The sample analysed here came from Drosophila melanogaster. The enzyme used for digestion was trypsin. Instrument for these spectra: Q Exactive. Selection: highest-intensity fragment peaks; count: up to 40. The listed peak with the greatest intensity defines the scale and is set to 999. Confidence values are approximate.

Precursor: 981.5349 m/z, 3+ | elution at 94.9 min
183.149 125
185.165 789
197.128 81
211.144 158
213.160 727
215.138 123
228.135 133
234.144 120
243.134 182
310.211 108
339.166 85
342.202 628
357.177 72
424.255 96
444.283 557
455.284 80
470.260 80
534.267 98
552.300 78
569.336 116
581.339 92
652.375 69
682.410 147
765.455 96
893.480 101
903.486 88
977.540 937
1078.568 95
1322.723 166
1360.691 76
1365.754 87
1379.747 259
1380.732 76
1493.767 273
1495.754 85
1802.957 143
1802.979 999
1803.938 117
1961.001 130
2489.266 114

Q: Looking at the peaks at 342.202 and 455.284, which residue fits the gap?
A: The gap comes to 113.082. The residue that fits is leucine or isoleucine (L/I), residue mass 113.084.

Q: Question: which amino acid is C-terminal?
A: K (lysine).

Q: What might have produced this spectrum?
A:
#1 VIEINLDTLEPLVNGPFTPDLAHPISK, 99%

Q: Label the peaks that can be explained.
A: 183.149 internal PL-CO, 185.165 a2, 197.128 internal TL-H2O, 211.144 internal PL, 213.160 b2, 215.138 internal TL, 228.135 internal IN, 234.144 y2, 243.134 internal IE, 310.211 internal PLV, 339.166 internal EIN-H2O, 342.202 b3, 357.177 internal EIN, 424.255 internal PLVN, 444.283 y4, 455.284 b4, 470.260 internal IEIN, 534.267 internal PDLAH, 552.300 b5-NH3, 569.336 b5, 581.339 y5, 652.375 y6, 682.410 b6, 765.455 y7, 893.480 y17-NH3++, 977.540 y9, 1078.568 y10, 1322.723 y12, 1379.747 y13, 1493.767 y14, 1802.979 y17

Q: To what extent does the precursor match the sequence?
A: Theoretical m/z 981.5340; mass error +0.9 ppm.

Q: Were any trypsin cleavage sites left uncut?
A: No missed sites.